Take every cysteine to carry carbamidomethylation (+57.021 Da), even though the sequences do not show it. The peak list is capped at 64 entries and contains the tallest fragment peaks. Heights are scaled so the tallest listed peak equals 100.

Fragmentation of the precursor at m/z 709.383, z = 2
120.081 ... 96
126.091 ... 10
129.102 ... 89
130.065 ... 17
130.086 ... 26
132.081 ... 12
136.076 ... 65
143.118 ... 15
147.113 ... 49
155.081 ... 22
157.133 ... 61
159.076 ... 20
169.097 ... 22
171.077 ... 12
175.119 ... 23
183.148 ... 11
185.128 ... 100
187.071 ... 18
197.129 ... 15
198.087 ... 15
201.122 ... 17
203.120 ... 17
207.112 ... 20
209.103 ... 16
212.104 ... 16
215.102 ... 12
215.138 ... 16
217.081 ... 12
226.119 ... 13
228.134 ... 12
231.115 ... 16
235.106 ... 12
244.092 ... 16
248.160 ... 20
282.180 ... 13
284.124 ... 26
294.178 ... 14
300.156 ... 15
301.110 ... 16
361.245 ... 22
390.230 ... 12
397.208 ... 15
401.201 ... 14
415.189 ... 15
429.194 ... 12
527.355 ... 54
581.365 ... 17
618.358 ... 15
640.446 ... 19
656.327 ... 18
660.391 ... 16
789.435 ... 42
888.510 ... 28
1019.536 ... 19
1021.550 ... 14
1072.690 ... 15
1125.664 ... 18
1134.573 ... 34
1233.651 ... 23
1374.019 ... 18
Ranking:
#1 IAVDMVEEGLITK | firm
Modifications: none | Molecular formula: C62H108N14O21S | Matched intensity: 38% | Bond coverage: 9 of 12 | Order taken from the database: I1-A2, E8-L10
Explained peaks: y(1)-H2O = 129.102, y(1)-NH3 = 130.086, y(1) = 147.113, a(2) = 157.133, b(2) = 185.128, y(2) = 248.160, internal-EGL = 300.156, y(3) = 361.245, y(6) = 660.391, y(7) = 789.435, y(8) = 888.510, y(9) = 1019.536, y(10) = 1134.573, y(11) = 1233.651

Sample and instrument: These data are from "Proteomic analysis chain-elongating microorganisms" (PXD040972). A chain-elongating enrichment culture dominated by Clostridium kluyveri was grown in batch bioreactors with ethanol as the only substrate (or with added acetate or butyrate) to test whether the catabolic stoichiometry shifts, for example to direct ethanol-to-hexanoate conversion. Whole-cell shotgun proteomics compared biomass from the inoculum with samples taken at the start of later metabolic phases of the ethanol-only batch, each injected in technical replicate. Sample details: organism: Clostridium kluyveri-dominated enrichment culture; material: cell pellet; medium: mineral medium. The peptides result from digestion with trypsin. The peptide ions were fragmented by HCD; the mass spectrometer was Q Exactive.